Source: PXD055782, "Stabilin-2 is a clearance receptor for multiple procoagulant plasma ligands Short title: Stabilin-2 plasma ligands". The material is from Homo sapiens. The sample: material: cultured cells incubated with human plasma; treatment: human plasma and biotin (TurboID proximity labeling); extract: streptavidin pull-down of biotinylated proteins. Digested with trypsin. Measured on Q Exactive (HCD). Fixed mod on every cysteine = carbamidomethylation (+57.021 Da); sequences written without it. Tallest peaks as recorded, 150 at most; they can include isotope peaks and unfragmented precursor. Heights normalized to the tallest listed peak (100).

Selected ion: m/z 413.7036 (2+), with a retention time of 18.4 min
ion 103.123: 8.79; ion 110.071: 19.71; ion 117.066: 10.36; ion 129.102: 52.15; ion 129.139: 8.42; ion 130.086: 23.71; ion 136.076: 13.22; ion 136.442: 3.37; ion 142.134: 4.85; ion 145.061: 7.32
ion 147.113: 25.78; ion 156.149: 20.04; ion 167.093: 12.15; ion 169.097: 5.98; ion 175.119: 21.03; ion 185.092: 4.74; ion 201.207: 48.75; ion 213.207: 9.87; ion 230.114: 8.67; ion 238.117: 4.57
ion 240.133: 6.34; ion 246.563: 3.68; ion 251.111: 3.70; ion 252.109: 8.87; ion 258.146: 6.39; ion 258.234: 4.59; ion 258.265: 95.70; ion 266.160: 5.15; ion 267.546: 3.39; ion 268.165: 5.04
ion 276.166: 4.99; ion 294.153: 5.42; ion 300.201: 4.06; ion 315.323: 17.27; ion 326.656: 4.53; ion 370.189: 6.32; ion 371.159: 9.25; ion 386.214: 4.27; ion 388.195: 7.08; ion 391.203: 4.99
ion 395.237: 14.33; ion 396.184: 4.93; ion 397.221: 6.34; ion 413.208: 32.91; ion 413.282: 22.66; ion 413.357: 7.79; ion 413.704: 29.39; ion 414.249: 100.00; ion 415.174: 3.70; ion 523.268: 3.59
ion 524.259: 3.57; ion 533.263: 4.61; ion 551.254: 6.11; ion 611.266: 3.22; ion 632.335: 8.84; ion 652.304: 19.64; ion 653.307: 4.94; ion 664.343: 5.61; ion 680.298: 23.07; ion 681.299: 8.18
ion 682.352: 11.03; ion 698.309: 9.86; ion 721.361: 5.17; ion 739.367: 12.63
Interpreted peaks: y1+ +K at 147.11, y5+ at 682.35, y6+ +G at 739.37, y6++ at 370.19, b2+ +SG at 145.06, b4+ +SR at 388.20, b5+ +Y at 551.25, b6+ +E at 680.30, y1-H2O+ at 129.10, y1-NH3+ at 130.09, y2-H2O+ at 258.15, y5-H2O+ at 664.34, y6-H2O+ at 721.36, a2+ at 117.07, a6+ at 652.30, p++ at 413.70, immonium Y at 136.08, a6+ M+1 at 653.31, b6+ M+1 at 681.30
Putative peptide: SGSRYEK (90%)
Molecular formula: C34H55N11O13; Theoretical neutral mass: 825.3981 Da; Precursor mass error: -6.6 ppm; Matched intensity: 32%; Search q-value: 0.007; From protein: Serine/arginine-rich splicing factor 10 (SRSF10, O75494); Location: 219-225; Taxon: Homo sapiens; Measured neutral mass: 825.393 Da; Stretches of unproven order: S3-R4